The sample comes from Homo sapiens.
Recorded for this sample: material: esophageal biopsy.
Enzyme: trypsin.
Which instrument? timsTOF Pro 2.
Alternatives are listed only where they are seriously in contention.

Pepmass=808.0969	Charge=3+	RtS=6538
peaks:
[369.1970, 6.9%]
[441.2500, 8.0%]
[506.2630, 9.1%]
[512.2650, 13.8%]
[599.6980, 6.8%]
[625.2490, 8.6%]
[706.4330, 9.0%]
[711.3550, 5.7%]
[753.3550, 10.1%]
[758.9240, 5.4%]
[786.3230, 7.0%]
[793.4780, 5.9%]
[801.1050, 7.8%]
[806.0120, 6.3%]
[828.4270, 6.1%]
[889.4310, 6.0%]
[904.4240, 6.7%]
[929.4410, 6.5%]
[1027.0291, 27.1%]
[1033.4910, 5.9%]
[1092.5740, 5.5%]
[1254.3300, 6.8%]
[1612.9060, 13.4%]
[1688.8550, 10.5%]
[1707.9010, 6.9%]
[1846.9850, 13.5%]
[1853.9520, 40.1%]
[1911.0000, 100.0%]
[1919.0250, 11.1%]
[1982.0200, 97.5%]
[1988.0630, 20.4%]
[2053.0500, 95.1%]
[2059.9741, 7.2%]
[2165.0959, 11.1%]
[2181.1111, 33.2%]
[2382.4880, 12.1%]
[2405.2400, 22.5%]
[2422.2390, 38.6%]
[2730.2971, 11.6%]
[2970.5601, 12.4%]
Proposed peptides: {"GALQAAGFQLNEQLYQM[Oxidation]IVRR": "strong"}
Modified residues: oxidation on M17; Calculated mass: 2421.2587 Da; Precursor error: +4.2 ppm; Bonds covered: 5 of 20
Annotated peaks:
1027.03  y17^2
1846.99  y15-64
1853.95  y14
1911.00  y15
1982.02  y16
2053.05  y17
2181.11  y18
2422.24  p